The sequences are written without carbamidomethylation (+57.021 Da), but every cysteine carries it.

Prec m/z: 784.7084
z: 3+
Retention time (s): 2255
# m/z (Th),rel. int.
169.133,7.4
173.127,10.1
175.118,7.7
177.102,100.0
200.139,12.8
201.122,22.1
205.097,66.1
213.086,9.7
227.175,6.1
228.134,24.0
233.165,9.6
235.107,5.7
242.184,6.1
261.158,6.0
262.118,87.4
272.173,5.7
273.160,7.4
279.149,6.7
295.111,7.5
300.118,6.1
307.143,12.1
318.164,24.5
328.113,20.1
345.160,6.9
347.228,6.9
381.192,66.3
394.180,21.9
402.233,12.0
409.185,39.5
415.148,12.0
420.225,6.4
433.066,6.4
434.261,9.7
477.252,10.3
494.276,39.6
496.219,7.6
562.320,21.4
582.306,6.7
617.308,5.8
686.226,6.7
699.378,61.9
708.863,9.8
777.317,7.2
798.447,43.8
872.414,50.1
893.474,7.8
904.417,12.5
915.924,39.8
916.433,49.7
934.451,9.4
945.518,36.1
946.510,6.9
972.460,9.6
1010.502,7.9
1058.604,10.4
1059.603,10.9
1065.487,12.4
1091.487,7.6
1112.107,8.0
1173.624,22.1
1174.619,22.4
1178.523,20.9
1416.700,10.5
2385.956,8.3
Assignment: GFGFISPDDGGEDLFVHQSSIK
Match confidence: almost certain
Theoretical neutral mass: 2351.1070 Da
Precursor mass error: -1.5 ppm
Intensity explained: 71%
Observed mass: 2351.103 Da
Ions assigned:
177.102 → a2
262.118 → b3
381.192 → a4
205.097 → b2
699.378 → y6
872.414 → y16 2+
916.433 → y17 2+ 13C
798.447 → y7
915.924 → y17 2+
409.185 → b4
945.518 → y8
1174.619 → y10 13C
201.122 → internal IS
1173.624 → y10
562.320 → y5
328.113 → internal PDD
415.148 → internal SPDD
1059.603 → y9 13C
1416.700 → y13
1058.604 → y9
173.127 → internal IS-CO
708.863 → y13 2+
434.261 → y4
213.086 → internal PD
233.165 → internal FI-CO
972.460 → y18 2+
347.228 → y3
300.118 → internal SPD
242.184 → y2-H2O
261.158 → internal FI

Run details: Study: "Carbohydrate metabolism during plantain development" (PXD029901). Origin (species): Musa AAB Group. The sample: material: fruit pulp; extract: phenol extraction, ammonium acetate precipitation, tryptic digest. Digestion was done with trypsin. Recorded on Q Exactive.